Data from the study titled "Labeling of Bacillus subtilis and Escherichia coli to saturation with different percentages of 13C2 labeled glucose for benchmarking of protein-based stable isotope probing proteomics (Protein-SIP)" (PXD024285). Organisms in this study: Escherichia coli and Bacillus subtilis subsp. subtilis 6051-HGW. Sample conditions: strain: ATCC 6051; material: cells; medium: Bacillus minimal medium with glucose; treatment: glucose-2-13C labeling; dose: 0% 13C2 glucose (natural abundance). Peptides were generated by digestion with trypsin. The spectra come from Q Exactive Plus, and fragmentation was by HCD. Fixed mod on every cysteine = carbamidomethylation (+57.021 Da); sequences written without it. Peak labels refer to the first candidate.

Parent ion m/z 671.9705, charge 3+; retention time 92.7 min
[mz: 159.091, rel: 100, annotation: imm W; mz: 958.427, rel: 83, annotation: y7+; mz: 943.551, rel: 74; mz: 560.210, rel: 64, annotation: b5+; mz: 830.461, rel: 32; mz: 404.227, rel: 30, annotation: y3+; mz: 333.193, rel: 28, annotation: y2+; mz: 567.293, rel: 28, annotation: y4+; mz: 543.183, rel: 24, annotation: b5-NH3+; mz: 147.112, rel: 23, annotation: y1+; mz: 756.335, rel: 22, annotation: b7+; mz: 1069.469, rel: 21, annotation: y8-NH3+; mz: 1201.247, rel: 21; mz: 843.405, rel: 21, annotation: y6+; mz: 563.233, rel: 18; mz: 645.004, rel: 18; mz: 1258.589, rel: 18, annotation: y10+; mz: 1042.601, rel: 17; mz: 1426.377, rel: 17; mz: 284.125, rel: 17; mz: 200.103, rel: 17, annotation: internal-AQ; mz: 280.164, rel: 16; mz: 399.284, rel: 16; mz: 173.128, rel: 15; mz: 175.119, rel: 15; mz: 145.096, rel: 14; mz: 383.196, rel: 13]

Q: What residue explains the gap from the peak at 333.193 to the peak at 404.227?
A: It works out to 71.034, which fits alanine (A) (residue mass 71.037).

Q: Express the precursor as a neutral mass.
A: The calculation (m/z − 1.00728) × 3 returns 2012.890 Da.

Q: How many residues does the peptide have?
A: 17 residues in total.

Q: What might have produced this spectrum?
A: WSNGDPVTAQDFEYAWK (almost certain, 99%)

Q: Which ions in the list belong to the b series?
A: b5 and b7.

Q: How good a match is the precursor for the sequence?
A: Calc. m/z 671.9708, error -0.4 ppm.